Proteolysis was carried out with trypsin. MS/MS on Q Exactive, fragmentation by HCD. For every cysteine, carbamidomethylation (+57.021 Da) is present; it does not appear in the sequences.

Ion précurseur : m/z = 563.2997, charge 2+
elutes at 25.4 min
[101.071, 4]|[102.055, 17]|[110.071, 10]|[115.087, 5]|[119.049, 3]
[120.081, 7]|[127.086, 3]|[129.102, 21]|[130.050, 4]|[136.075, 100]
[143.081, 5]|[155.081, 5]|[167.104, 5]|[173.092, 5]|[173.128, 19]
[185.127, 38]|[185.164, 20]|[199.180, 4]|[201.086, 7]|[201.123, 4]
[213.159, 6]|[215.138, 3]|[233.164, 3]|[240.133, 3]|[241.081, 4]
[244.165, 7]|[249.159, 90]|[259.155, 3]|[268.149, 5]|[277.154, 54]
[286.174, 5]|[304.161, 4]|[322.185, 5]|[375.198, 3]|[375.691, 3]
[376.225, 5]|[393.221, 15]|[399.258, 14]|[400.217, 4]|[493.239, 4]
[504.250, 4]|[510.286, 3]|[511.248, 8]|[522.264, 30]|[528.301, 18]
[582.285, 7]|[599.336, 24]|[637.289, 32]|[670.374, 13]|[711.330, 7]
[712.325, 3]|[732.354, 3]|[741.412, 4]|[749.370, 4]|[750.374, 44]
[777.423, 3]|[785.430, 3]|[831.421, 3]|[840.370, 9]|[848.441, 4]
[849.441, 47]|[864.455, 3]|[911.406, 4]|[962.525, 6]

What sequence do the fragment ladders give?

The precursor's neutral mass is 1124.585 Da, given m/z 563.2997 and charge 2+.

The y-ion series, read from the C-terminus, with a start of 19.018 (water plus a proton):
y1 185.127: +166.109 = R(+10.01)
y2 322.185: +137.058 = H
y3 393.221: +71.036 = A
y4 522.264: +129.043 = E
y5 637.289: +115.025 = D
y6 750.374: +113.085 = L/I
y7 849.441: +99.067 = V
y8 962.525: +113.084 = L/I
Subtracting the last y ion from MH+: 163.07 = Y

With a proton (1.007) as the starting point, the b ladder from the N-terminus reads:
b2 277.154: +276.147 = possibly L/I + Y (order not shown)
b3 376.225: +99.071 = V

Assigned peptide YLVIDEAHR(+10), theoretical mass 1124.585 Da. Telling L from I takes more than these masses.

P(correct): 99%
Peak identities: imm Y at 136.075 | a2 at 249.159 | b2 at 277.154 | y7 at 849.441 | y6 at 750.374 | y1 at 185.127 | y5 at 637.289 | y4 at 522.264 | int. LV-CO at 185.164 | imm E at 102.055 | y3 at 393.221 | imm H at 110.071 | int. EA at 201.086 | int. LV at 213.159 | y8 at 962.525 | b3 at 376.225 | int. EA-CO at 173.092 | y2 at 322.185 | y4-H2O at 504.250 | y6 2+ at 375.691